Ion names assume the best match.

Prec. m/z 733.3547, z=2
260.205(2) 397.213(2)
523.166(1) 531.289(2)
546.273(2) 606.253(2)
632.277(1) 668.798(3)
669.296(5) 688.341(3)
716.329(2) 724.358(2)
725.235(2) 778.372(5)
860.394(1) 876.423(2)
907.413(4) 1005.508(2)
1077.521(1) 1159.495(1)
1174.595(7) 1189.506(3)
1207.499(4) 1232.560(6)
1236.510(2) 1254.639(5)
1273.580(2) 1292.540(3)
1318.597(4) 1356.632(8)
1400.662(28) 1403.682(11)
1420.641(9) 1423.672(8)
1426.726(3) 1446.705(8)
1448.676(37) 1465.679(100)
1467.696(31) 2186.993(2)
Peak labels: no assignments
First choice: unknown
Precursor neutral mass: 1464.695 Da

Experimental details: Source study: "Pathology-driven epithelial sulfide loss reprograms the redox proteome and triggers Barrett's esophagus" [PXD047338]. Organism(s): Homo sapiens. Protease: trypsin. Spectra from timsTOF Pro 2.